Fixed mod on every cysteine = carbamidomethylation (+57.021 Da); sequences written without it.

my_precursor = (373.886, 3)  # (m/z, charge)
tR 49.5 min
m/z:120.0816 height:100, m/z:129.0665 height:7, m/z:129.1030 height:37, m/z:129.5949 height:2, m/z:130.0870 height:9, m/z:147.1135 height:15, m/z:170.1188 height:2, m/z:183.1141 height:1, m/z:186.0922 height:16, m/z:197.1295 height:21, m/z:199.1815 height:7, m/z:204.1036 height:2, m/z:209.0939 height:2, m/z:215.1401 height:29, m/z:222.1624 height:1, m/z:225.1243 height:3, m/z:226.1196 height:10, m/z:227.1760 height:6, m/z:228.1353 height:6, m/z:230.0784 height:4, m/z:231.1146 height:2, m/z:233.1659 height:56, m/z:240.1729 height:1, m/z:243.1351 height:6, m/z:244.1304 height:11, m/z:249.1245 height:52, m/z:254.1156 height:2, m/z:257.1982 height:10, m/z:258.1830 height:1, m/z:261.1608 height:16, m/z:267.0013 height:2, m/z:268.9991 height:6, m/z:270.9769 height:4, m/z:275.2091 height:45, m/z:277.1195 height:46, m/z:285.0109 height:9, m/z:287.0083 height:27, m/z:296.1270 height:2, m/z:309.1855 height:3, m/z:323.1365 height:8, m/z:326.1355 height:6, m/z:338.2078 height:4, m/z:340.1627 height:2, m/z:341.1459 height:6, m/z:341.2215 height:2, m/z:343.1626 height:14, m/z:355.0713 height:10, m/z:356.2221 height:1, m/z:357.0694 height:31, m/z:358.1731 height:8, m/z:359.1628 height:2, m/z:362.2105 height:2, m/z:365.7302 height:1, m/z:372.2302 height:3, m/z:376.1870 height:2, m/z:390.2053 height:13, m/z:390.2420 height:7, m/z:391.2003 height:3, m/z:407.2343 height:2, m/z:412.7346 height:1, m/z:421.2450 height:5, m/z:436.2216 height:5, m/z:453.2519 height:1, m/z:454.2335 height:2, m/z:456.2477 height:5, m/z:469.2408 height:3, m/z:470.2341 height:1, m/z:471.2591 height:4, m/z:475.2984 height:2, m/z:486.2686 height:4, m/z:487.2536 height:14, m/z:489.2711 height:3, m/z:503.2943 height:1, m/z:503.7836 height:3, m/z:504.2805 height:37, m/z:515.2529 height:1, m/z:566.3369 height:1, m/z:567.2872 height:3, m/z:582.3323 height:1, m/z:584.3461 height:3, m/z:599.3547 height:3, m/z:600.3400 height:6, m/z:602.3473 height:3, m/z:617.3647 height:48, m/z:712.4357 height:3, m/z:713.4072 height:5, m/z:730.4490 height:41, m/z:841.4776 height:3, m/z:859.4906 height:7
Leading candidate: LFEILNDKK
Confidence in the match: high, 99%
Mods: none | Elemental formula: C52H86N12O15 | Monoisotopic mass: 1118.6336 Da | Protein match: Probable ATP-dependent RNA helicase DDX59 (DDX59, Q5T1V6) | Position in protein: 433-441 | Order not fixed by the main ion series: N6-D7
Fragment ions:
imm F: 120.0816
y1-H2O+: 129.1030
y2-NH3++: 129.5949
y1-NH3+: 130.0870
y1+: 147.1135
int(IL-CO): 199.1815
int(EI-CO): 215.1401
int(EI-H2O): 225.1243
int(IL): 227.1760
int(LN): 228.1353
int(ND): 230.0784
a2+: 233.1659
int(EI): 243.1351
y4-NH3++: 244.1304
int(FE-CO): 249.1245
y2-H2O+: 257.1982
y2-NH3+: 258.1830
b2+: 261.1608
y2+: 275.2091
int(FE): 277.1195
y5++: 309.1855
int(EIL-H2O): 338.2078
int(ILN): 341.2215
int(LND): 343.1626
int(EIL): 356.2221
int(NDK): 358.1731
a3+: 362.2105
y6++: 365.7302
y3-H2O+: 372.2302
b3+: 390.2053
y7-H2O++: 421.2450
int(ILND): 456.2477
int(LNDK): 471.2591
y4-H2O+: 486.2686
y4-NH3+: 487.2536
b4+: 503.2943
y8++: 503.7836
y4+: 504.2805
y5-H2O+: 599.3547
y5-NH3+: 600.3400
y5+: 617.3647
y6-H2O+: 712.4357
y6+: 730.4490
y7-H2O+: 841.4776
y7+: 859.4906

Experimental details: Sample source (organism): Homo sapiens. Proteins were digested with trypsin. Fragmentation by HCD.